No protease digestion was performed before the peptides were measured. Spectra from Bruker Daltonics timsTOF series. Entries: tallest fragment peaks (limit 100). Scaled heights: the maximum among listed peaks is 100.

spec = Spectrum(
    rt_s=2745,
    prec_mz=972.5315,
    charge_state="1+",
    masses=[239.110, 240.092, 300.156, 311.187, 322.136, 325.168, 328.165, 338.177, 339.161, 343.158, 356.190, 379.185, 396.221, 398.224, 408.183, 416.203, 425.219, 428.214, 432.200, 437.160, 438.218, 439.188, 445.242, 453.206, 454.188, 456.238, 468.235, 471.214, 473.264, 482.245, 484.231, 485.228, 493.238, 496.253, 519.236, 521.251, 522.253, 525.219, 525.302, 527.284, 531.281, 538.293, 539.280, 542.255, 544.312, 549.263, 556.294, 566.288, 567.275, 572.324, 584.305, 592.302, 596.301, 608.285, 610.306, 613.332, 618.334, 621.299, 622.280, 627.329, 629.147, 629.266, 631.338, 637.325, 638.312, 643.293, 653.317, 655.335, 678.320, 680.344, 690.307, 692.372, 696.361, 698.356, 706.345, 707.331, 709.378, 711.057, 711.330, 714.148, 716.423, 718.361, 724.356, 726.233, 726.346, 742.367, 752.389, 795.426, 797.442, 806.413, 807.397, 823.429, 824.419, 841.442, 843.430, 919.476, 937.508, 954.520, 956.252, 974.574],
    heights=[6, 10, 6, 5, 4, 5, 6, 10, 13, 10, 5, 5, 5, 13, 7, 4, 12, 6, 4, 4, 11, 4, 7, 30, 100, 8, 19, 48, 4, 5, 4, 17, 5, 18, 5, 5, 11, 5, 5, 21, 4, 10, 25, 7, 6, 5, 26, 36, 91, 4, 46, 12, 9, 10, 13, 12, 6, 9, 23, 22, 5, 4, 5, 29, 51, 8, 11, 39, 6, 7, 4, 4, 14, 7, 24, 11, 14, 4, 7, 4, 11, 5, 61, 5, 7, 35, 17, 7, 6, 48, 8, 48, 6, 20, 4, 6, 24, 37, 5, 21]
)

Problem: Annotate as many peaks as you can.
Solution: 716.42 y7, 356.19 b3 +QQV, 471.21 b4 +D, 584.31 b5 +L, 655.34 b6 +A, 742.37 b7 +S, 841.44 b8 +V, 453.21 b4-H2O, 454.19 b4-NH3, 566.29 b5-H2O, 567.28 b5-NH3, 637.33 b6-H2O, 638.31 b6-NH3, 724.36 b7-H2O, 823.43 b8-H2O, 824.42 b8-NH3, 954.52 p-H2O, 300.16 internal-DLA, 343.16 internal-QVD, 456.24 internal-QVDL

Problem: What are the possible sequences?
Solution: QQVDLASVL, probability 0.99

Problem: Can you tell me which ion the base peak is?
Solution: The m/z 454.188 peak is b4-NH3, meaning the first 4 residues (QQVD), charge 1+ after loss of ammonia.

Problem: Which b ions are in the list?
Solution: b3, b4, b5, b6, b7 and b8.

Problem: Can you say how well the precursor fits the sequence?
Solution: Theory gives m/z 972.5360; the error is then -4.7 ppm.